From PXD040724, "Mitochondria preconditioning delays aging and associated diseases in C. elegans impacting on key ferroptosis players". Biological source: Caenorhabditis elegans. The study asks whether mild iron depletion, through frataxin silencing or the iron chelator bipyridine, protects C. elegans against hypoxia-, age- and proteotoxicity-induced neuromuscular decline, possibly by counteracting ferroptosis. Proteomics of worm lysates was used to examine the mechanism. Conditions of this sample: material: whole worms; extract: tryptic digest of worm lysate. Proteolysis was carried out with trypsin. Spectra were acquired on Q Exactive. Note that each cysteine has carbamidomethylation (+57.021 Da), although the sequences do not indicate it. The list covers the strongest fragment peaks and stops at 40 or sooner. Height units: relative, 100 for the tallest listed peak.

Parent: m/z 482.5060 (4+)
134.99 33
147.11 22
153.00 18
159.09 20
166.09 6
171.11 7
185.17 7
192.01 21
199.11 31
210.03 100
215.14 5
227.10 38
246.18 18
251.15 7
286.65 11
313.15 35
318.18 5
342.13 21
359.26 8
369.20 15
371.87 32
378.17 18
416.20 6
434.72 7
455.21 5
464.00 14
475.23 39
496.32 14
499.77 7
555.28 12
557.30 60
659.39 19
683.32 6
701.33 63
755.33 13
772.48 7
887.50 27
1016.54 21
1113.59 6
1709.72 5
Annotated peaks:
- y1, 147.11
- b2-NH3, 199.11
- internal PE, 227.10
- y2, 246.18
- internal HL, 251.15
- b6++, 286.65
- internal PED, 342.13
- y3, 359.26
- y9+++, 371.87
- internal LPED, 455.21
- b5, 475.23
- y4, 496.32
- y8-H2O++, 499.77
- y9++, 557.30
- y5, 659.39
- b7-H2O, 683.32
- b7, 701.33
- internal PEDLYH, 755.33
- y6, 772.48
- y7, 887.50
- y8, 1016.54
- y9, 1113.59
Call: SKGMAPELPEDLYHLVK
Confidence in the match: very high
Modifications: none | Theoretical neutral mass: 1925.9921 Da | Precursor error: +1.5 ppm | Matched intensity: 59% | Source protein: Small ribosomal subunit protein uS15 (rps-13, P51404) | Taxon: Caenorhabditis elegans | Order not shown by the fragments: S1-A5